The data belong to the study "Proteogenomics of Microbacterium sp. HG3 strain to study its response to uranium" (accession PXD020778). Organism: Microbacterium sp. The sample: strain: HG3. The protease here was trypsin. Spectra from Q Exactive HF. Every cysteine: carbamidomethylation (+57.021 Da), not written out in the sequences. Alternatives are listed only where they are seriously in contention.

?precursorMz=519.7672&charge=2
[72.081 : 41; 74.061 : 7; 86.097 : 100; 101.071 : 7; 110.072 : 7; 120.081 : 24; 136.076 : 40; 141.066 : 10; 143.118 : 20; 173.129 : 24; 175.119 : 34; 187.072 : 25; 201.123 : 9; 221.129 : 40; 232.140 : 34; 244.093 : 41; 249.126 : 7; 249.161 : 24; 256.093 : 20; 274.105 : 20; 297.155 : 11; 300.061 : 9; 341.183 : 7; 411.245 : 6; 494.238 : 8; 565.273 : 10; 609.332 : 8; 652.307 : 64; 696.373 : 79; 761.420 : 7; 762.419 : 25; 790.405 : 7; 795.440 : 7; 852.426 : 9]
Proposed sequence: GDAVSSYLAR
Probability correct: 90%
Also possible: none
Modified residues: none | Mass error: +5.5 ppm | Share of listed intensity explained: 47% | Bond coverage: 4 of 9 | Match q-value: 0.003
Peak identities: 175.119 -> y1; 609.332 -> y5; 696.373 -> y6; 795.440 -> y7; 244.093 -> b3; 187.072 -> internal DA; 72.081 -> imm. V; 86.097 -> imm. L/I; 136.076 -> imm. Y